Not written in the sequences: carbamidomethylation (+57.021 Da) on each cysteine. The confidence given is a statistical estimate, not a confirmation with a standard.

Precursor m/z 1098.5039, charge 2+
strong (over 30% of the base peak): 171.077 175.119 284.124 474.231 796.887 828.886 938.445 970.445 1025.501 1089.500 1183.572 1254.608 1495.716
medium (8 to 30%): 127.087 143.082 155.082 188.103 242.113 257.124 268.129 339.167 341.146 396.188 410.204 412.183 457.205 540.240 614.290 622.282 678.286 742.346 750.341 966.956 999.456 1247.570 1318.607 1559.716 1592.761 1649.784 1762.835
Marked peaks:
175.119	y1
474.231	y4
678.286	y6
1089.500	y10
1247.570	y12
1318.607	y13
1559.716	y16
828.886	y17(2+)
970.445	y20(2+)
257.124	b4
540.240	b7
750.341	b9
457.205	y4-NH3
614.290	y6-CH4SO
742.346	y7-CH4SO
1025.501	y10-CH4SO
1183.572	y12-CH4SO
1254.608	y13-CH4SO
1495.716	y16-CH4SO
1592.761	y17-CH4SO
796.887	y17-CH4SO(2+)
1649.784	y18-CH4SO
1762.835	y19-CH4SO
938.445	y20-CH4SO(2+)
242.113	int AGP[+15.9949]
268.129	int P[+15.9949]GP
284.124	int GP[+15.9949]P[+15.9949]
339.167	int PP[+15.9949]GA
341.146	int GP[+15.9949]P[+15.9949]G
410.204	int PP[+15.9949]GAA
Matches:
#1 GAAGP[+15.9949]P[+15.9949]GPP[+15.9949]GAAGTP[+15.9949]GLQGM[+15.9949]P[+15.9949]GER (low)
Neutral mass: 2194.993 Da

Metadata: The analysed material came from Homo sapiens. Human Achilles (energy storing) and anterior tibialis (positional) tendons from middle-aged and old donors were compared. Interfascicular matrix and fascicle regions were laser-captured separately for proteomics to test whether Achilles IFM is specialised and changes with ageing. Recorded for this sample: material: Achilles tendon; extract: fascicle (laser capture). The proteins had been digested by trypsin. The experiment used Q Exactive as its mass spectrometer.